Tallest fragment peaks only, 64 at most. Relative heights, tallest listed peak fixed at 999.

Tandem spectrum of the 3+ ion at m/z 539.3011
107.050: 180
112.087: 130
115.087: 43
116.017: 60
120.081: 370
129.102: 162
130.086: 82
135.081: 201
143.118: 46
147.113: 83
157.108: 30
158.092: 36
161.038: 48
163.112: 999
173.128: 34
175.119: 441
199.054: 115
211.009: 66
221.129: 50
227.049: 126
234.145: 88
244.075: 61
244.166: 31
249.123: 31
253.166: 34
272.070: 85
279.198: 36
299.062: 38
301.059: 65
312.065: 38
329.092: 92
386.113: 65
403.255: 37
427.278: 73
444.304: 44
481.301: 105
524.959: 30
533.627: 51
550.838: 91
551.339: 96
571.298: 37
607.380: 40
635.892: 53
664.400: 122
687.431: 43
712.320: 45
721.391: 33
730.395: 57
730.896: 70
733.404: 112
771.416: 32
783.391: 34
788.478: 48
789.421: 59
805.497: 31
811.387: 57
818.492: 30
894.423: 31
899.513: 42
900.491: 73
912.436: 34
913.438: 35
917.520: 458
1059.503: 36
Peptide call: no peptide assigned
Measured neutral mass: 1614.881 Da

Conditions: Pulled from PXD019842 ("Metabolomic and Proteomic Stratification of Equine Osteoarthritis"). Sample: Equus caballus. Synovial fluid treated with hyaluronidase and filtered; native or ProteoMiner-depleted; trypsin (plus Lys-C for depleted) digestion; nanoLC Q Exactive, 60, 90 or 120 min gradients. Experimental condition: material: synovial fluid; extract: native (no depletion). The peptides result from digestion with trypsin. Instrument | Q Exactive.